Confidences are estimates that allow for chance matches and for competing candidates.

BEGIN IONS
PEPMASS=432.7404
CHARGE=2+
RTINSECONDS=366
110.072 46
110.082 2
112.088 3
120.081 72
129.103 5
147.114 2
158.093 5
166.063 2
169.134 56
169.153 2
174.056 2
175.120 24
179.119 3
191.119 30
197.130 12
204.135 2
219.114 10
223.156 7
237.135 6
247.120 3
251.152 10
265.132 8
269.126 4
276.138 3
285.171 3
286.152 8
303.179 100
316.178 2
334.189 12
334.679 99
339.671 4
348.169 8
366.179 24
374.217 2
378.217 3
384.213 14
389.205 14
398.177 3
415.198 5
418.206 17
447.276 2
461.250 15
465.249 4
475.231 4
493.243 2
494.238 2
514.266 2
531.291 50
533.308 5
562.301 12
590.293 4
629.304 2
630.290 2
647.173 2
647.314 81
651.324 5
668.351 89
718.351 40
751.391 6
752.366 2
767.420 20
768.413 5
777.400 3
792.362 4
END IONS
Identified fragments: 175.120 y(1) +R | 303.179 y(2) +Q | 418.206 y(3) +D | 531.291 y(4) +L | 668.351 y(5) +H | 334.679 y(5) 2+ | 767.420 y(6) +V | 384.213 y(6) 2+ | 197.130 b(2) +PV | 334.189 b(3) +H | 447.276 b(4) +L | 562.301 b(5) +D | 158.093 y(1)-NH3 | 285.171 y(2)-H2O | 286.152 y(2)-NH3 | 514.266 y(4)-NH3 | 651.324 y(5)-NH3 | 179.119 b(2)-H2O | 316.178 b(3)-H2O | 169.134 a(2) | 223.156 HL-CO internal | 237.135 VH internal | 251.152 HL internal | 366.179 HLD internal | 465.249 VHLD internal | 494.238 HLDQ internal | 110.072 H immonium | 112.088 R-NH3 immonium
Possible peptides: {"PVHLDQR": 0.99}
PTMs: none
Monoisotopic mass: 863.4613 Da
Precursor mass error: +5.7 ppm
Backbone bonds with an ion: 6 of 6
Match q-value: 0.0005
Source protein: Peptidase M29 aminopeptidase II (DEACI_1959, A0A8S0W925)
Protein's organism: Acididesulfobacillus acetoxydans
Neutral mass: 863.466 Da
Stretches of unproven order: none

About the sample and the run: The sample originates from Acididesulfobacillus acetoxydans. Experimental condition: strain: DSM 29876; material: cells; medium: anoxic basal medium with glycerol and yeast extract; time: mid-exponential phase; treatment: nitrate as electron acceptor (20 mM nitrate). Protease: trypsin. Fragmentation: HCD; instrument: Orbitrap Exploris 480.